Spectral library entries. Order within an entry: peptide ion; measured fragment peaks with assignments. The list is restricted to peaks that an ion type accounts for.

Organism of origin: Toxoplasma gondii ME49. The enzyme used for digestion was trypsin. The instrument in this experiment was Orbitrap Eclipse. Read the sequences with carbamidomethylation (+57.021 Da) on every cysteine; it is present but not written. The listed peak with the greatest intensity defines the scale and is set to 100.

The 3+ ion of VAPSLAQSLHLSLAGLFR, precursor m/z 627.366
110.0708	16	imm(H)
120.0805	33	imm(F)
143.1177	21	a(2)
157.0967	10	internal PS-CO
167.0813	6	internal PS-H2O
171.1126	14	b(2)
173.1283	6	internal SL-CO
175.1188	7	y(1)
185.0919	15	internal PS
201.1235	5	internal SL
251.1502	5	internal LH
280.1657	8	internal PSL-H2O
298.1763	7	internal PSL
369.2138	6	internal APSL
492.2934	12	y(4)
507.2989	11	y(9)^2
563.3301	16	y(5)
570.6621	74	y(16)^3
607.3561	8	y(11)^2
662.3799	8	y(12)-H2O^2
662.8753	10	y(12)-NH3^2
671.3851	11	y(12)^2
676.4135	12	y(6)
706.9047	43	y(13)^2
763.4460	100	y(7)
797.9569	7	y(15)-H2O^2
806.9628	75	y(15)^2
855.4819	64	y(16)^2
876.5300	41	y(8)
891.0074	4	y(17)^2
1013.5875	35	y(9)
1126.6711	9	y(10)
1213.7021	18	y(11)
1341.7598	6	y(12)
1412.7958	4	y(13)
Reliability: 99%

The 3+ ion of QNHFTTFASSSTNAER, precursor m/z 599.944
110.0709	7	imm(H)
120.0807	100	imm(F)
175.1193	28	y(1)
219.1129	9	internal FA
287.1364	7	y(2)-NH3
356.1662	10	b(6)-H2O^2
356.6627	6	b(6)-NH3^2
362.1566	7	b(3)-H2O
363.1434	8	b(3)-NH3
375.2019	10	y(3)
380.1694	18	b(3)
472.2198	9	y(4)-NH3
489.2457	34	y(4)
509.2304	9	b(4)-H2O
510.2187	11	b(4)-NH3
590.2945	47	y(5)
628.2888	7	b(5)
677.3263	84	y(6)
711.3281	22	b(6)-H2O
712.3207	19	b(13)^2
729.3378	24	b(6)
746.3447	8	y(7)-H2O
764.3610	60	y(7)
833.3801	16	y(8)-H2O
834.3734	7	y(8)-NH3
851.3935	78	y(8)
858.4032	16	b(7)-H2O
876.4085	15	b(7)
922.4327	29	y(9)
947.4428	11	b(8)
Reliability: 99%

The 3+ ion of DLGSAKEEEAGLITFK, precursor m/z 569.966
102.0549	7	imm(E)
120.0806	21	imm(F)
129.1018	61	y(1)-H2O
130.0858	12	y(1)-NH3
201.1232	100	a(2)
229.1181	22	b(2)
294.1813	17	y(2)
395.2281	15	y(3)
508.3230	12	y(4)
678.4246	21	y(6)
740.3907	66	y(14)^2
749.4625	14	y(7)
878.4902	13	y(8)
1136.5856	17	y(10)
Reliability: 99%

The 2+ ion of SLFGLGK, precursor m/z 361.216
84.0808	8	imm(K-NH3)
86.0964	45	imm(L/I)
120.0808	24	imm(F)
129.1022	14	y(1)-H2O
130.0862	5	y(1)-NH3
143.1181	4	internal GL-CO
147.1130	9	y(1)
171.1132	2	internal GL
173.1286	100	a(2)
177.1024	2	internal FG-CO
186.1240	9	y(2)-H2O
187.1080	3	y(2)-NH3
201.1236	8	b(2)
204.1345	39	y(2)
205.0975	7	internal FG
228.1346	1	internal GLG
317.2190	11	y(3)
318.1819	3	internal LFG
374.2403	20	y(4)
375.2028	2	internal FGLG
521.3082	28	y(5)
634.3927	1	y(6)
Reliability: 99%

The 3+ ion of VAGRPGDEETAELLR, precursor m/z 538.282
102.0545	8	imm(E)
143.1172	21	a(2)
171.1122	11	b(2)
175.1182	20	y(1)
184.1080	5	b(4)-NH3^2
288.2024	8	y(2)
302.1364	4	internal ETA
384.2358	6	b(4)
401.2879	16	y(3)
530.3307	23	y(4)
601.3625	28	y(5)
653.3383	10	b(7)
702.4160	23	y(6)
712.8580	10	y(13)-H2O^2
721.8655	43	y(13)^2
722.3664	65	y(13)^2 13C
748.3766	9	y(14)-H2O^2
748.8831	21	y(14)-NH3^2
757.3843	64	y(14)^2
757.8857	100	y(14)^2 13C
782.3766	9	b(8)
911.4221	15	b(9)
960.4958	8	y(8)
1229.5966	9	y(11)
Reliability: 99%